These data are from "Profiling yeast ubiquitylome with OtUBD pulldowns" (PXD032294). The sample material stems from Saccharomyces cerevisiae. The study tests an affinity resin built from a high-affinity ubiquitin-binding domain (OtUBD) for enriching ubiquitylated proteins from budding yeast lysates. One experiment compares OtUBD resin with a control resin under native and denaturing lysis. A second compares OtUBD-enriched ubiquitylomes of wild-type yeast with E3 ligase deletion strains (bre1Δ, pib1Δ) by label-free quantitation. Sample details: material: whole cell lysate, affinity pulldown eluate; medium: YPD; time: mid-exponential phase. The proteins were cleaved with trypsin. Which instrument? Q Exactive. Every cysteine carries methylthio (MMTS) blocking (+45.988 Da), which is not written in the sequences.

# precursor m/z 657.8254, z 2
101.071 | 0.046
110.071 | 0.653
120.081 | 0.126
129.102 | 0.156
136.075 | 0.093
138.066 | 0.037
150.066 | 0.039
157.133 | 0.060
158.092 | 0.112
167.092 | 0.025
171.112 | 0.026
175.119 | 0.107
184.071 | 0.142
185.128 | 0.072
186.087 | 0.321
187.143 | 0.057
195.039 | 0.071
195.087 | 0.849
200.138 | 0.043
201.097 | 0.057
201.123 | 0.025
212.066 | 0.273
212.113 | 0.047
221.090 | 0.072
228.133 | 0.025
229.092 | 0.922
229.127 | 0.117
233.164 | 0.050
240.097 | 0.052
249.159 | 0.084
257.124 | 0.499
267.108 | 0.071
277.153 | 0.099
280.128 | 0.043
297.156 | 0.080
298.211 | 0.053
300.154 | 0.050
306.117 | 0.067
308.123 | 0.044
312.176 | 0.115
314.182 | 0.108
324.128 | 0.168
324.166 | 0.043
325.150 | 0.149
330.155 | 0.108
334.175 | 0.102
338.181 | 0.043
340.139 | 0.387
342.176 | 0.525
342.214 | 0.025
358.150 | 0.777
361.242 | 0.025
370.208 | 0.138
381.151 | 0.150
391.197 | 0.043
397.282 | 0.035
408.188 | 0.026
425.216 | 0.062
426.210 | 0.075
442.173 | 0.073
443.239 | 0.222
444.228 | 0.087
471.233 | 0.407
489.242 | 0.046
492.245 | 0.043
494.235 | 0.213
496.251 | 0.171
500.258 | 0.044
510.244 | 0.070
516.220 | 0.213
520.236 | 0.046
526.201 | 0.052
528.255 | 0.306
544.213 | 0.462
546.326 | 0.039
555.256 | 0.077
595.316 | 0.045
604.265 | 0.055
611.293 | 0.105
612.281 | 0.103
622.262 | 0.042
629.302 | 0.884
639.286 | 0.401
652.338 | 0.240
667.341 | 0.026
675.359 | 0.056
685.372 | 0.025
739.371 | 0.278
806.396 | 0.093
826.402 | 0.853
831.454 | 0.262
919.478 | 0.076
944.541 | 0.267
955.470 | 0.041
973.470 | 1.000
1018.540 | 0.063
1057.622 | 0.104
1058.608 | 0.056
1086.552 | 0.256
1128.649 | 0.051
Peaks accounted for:
175.12,y1 +R
338.18,y2 +Y
425.22,y3 +S
496.25,y4 +A
595.32,y5 +V
652.34,y6 +G
739.37,y7 +S
826.40,y8 +S
973.47,y9 +F
1086.55,y10 +L
229.09,b2 +NN
342.18,b3 +L
489.24,b4 +F
158.09,y1-17
408.19,y3-17
212.07,b2-17
324.17,b3-18
325.15,b3-17
471.23,b4-18
201.10,a2
314.18,a3
228.13,int. GVA
120.08,Imm-F
136.08,Imm-Y
Potential peptides: {"NNLFSSGVASYR": "very strong, 99%"}
Modified residues: none; Mass error: -0.1 ppm; Precursor neutral mass: 1313.636 Da; Order taken from the database: none